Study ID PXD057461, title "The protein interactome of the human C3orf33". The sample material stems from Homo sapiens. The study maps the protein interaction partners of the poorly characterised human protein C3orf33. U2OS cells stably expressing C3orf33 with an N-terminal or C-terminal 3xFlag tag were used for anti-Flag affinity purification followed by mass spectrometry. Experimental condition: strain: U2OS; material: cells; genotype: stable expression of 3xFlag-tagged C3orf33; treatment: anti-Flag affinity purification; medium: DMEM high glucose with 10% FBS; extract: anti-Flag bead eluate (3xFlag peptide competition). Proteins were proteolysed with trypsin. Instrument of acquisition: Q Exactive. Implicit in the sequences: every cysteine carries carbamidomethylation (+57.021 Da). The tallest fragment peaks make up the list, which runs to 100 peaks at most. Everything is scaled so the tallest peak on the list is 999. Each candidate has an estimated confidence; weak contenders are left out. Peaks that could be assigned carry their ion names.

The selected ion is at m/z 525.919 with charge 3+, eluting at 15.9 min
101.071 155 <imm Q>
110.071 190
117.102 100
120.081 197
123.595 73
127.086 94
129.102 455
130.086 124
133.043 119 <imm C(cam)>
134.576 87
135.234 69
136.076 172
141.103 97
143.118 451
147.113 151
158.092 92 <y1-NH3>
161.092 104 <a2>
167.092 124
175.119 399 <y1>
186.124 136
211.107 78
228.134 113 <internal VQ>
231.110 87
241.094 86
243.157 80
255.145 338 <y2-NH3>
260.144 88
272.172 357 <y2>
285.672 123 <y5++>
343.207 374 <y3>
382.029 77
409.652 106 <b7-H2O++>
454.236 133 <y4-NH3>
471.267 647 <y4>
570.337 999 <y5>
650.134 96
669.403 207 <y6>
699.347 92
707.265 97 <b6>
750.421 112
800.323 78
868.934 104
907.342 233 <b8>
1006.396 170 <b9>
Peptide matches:
* TSCKDDEAVVQAPR 99%
Calculated mass: 1574.7359 Da; Protein: Nuclear pore complex protein Nup214 (NUP214, P35658); Protein positions: 1001-1014; Species: Homo sapiens; Order not fixed by the main ion series: T1-D6, E7-A8